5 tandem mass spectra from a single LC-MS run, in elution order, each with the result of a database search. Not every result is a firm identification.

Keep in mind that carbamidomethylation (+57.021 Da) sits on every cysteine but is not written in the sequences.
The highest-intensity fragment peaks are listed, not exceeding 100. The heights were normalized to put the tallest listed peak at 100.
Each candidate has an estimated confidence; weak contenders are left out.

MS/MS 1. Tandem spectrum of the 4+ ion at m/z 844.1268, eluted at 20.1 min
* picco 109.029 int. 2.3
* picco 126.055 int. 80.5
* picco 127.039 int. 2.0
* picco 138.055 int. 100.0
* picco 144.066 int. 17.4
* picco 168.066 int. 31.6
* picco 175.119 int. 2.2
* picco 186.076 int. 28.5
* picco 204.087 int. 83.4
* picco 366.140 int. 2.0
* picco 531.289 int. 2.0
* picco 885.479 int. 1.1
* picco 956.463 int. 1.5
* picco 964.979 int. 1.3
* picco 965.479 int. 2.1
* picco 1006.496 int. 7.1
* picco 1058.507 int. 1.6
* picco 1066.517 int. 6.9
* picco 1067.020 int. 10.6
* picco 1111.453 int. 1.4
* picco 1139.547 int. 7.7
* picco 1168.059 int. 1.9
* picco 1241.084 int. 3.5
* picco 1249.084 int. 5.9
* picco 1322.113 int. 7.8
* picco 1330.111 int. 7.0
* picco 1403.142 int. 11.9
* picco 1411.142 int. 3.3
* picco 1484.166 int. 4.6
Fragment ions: 175.119: y1 | 531.289: b5 | 885.479: b8 | 138.055: HexNAc fragment | 144.066: HexNAc fragment | 168.066: HexNAc-2H2O | 186.076: HexNAc-H2O | 204.087: HexNAc | 366.140: HexHexNAc | 964.979: Y0(2+) | 1066.517: Y1(2+) | 1139.547: Y1+Fuc(2+) | 1168.059: Y2(2+) | 1241.084: Y2+Fuc(2+) | 1249.084: Y3(2+) | 1330.111: Y4(2+) | 1411.142: Y5(2+) | 965.479: Y0(2+)+i | 1067.020: Y1(2+)+i
Suggested sequence: TATTRPKEEQFN(HexNAc4Hex3Fuc1)STYR
Match probability: 0.90
Matched intensity: 73%

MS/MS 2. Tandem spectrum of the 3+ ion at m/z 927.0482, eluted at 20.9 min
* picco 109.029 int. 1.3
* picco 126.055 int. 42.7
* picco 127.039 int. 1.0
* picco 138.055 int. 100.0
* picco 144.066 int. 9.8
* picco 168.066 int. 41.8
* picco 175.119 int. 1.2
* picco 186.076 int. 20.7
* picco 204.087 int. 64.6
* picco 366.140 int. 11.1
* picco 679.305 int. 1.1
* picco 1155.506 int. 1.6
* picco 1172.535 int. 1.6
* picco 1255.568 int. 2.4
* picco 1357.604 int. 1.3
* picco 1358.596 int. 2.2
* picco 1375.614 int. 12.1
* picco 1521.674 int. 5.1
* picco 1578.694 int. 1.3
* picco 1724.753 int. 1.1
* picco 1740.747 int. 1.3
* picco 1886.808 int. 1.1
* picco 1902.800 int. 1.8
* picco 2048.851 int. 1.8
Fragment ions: no assignments
Suggested sequence: unassigned

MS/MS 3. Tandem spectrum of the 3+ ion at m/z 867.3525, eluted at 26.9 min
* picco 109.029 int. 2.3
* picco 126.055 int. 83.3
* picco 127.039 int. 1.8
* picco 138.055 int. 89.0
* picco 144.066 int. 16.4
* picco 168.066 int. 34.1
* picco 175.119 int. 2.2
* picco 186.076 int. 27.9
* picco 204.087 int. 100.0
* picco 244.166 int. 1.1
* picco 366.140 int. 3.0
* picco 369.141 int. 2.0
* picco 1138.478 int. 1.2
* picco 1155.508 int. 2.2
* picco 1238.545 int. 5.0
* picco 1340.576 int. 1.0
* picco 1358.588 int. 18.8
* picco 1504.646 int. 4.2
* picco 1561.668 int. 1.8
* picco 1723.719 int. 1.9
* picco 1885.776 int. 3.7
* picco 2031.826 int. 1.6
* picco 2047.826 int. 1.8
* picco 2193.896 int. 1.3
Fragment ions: no assignments
Suggested sequence: unassigned

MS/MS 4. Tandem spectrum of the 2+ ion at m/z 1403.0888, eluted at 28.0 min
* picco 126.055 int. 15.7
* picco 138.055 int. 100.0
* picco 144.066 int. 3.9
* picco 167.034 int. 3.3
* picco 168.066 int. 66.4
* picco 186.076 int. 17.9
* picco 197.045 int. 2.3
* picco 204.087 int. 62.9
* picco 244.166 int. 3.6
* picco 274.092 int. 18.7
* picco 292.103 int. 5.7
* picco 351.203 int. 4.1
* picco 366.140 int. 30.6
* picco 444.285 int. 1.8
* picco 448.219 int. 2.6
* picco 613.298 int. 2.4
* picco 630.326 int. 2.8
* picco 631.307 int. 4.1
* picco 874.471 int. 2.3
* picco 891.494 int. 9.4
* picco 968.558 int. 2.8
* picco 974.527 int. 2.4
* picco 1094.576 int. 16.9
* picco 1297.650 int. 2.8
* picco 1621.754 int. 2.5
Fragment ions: 244.166: y2 | 444.285: y4 | 448.219: b4 | 630.326: b6-18 | 631.307: b6-17 | 138.055: HexNAc fragment | 144.066: HexNAc fragment | 168.066: HexNAc-2H2O | 186.076: HexNAc-H2O | 204.087: HexNAc | 274.092: NeuAc-H2O | 292.103: NeuAc | 366.140: HexHexNAc | 891.494: Y0 | 1094.576: Y1 | 1297.650: Y2 | 1621.754: Y4
Suggested sequence: YAN(HexNAc4Hex5NeuAc1)VSLPK
Match probability: 0.90
Matched intensity: 91%; Species: Equus caballus

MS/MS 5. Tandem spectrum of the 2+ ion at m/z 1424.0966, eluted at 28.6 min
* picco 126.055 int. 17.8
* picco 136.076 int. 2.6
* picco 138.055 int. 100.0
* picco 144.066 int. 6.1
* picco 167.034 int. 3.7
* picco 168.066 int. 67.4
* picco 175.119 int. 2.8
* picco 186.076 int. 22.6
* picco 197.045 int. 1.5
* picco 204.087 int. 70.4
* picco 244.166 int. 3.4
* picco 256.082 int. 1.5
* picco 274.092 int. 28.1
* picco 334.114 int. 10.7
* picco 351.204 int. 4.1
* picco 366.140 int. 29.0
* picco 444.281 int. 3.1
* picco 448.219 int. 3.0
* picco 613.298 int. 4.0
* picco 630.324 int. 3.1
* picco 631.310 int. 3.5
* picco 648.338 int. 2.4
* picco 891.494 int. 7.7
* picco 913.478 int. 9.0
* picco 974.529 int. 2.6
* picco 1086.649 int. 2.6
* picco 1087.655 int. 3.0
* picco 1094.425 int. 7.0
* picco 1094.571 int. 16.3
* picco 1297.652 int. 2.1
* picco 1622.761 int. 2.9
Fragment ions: 244.166: y2 | 444.281: y4 | 448.219: b4 | 648.338: b6 | 630.324: b6-18 | 631.310: b6-17 | 138.055: HexNAc fragment | 144.066: HexNAc fragment | 168.066: HexNAc-2H2O | 186.076: HexNAc-H2O | 204.087: HexNAc | 274.092: NeuAc-H2O | 366.140: HexHexNAc | 891.494: Y0 | 1094.571: Y1 | 1297.652: Y2 | 136.076: imm(Y)
Suggested sequence: YANVSLPK plus an N-glycan near 1955 Da; its composition is open, taking the precursor as the M+1 isotope peak
Match probability: 0.90

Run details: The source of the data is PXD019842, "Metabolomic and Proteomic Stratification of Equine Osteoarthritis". The sample was prepared from Equus caballus. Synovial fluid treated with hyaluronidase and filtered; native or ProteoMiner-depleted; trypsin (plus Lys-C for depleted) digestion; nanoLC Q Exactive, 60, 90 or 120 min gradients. The peptides result from digestion with trypsin. Note that the instrument was Q Exactive.